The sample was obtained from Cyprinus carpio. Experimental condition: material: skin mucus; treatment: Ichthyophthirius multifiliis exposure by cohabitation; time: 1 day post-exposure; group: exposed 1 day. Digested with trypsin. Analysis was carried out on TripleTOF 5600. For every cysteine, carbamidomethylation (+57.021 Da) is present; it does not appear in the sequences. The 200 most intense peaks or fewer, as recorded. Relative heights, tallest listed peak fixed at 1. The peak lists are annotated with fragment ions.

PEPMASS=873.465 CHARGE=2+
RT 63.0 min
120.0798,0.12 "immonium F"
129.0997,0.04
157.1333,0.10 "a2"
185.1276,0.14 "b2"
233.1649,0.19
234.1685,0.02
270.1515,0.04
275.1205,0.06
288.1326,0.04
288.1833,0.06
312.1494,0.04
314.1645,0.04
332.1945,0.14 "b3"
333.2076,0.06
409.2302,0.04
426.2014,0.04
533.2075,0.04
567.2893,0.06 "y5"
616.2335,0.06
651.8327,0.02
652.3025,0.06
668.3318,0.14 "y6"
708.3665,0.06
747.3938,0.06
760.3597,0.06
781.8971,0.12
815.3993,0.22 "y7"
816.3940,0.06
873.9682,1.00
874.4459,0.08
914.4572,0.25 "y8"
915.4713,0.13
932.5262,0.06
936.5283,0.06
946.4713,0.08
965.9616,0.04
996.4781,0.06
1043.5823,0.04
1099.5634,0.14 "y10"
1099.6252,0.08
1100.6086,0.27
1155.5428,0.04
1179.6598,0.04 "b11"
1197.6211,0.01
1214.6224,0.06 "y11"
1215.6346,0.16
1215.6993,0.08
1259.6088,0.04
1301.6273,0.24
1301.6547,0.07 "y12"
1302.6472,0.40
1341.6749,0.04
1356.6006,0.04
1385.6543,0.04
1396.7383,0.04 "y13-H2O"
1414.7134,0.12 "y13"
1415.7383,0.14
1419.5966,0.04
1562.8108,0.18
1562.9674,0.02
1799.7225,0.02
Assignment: AIFLSDGKVFTTGFSR
Match confidence: 99%
Lower-ranked matches: none close
Molecular formula: C81H124N20O23; Precursor neutral mass: 1744.915 Da